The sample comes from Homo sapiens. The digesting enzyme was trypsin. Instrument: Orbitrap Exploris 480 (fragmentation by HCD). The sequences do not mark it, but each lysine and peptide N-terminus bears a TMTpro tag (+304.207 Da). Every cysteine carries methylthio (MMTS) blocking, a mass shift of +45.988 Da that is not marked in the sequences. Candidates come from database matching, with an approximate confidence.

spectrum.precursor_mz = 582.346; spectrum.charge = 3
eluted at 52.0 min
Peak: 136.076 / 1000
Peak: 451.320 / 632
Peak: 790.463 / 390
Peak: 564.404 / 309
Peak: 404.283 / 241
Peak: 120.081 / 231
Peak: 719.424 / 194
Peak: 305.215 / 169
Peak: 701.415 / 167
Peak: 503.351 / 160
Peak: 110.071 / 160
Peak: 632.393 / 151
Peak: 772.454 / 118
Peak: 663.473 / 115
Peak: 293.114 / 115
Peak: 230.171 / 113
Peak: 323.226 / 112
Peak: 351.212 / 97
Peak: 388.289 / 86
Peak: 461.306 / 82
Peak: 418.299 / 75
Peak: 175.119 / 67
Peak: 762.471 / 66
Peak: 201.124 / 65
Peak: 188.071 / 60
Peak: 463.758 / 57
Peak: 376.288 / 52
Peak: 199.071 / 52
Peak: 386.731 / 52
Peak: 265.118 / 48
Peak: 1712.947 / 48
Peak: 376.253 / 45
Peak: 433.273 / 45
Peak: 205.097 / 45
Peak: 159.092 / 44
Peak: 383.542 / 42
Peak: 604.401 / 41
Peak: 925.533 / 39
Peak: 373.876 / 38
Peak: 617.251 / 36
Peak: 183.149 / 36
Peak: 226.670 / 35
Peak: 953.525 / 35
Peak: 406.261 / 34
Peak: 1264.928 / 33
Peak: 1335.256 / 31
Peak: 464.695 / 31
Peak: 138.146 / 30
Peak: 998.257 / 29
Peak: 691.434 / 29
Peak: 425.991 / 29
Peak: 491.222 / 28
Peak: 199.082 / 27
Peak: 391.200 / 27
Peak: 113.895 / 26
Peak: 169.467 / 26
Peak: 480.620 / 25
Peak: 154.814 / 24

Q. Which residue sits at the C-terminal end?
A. Lysine, symbol K.

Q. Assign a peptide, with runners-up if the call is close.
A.
- VVESAYEVIK [0.99]

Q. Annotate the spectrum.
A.
m/z 451.320: y1
m/z 564.404: y2
m/z 663.473: y3
m/z 404.283: b1
m/z 503.351: b2
m/z 632.393: b3
m/z 719.424: b4
m/z 790.463: b5
m/z 953.525: b6
m/z 701.415: b4-H2O
m/z 772.454: b5-H2O
m/z 376.288: a1
m/z 604.401: a3
m/z 691.434: a4
m/z 762.471: a5
m/z 925.533: a6
m/z 265.118: YE-CO internal
m/z 293.114: YE internal
m/z 136.076: immonium Y
m/z 305.215: intact tag

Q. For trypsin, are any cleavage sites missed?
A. Missed sites: 0.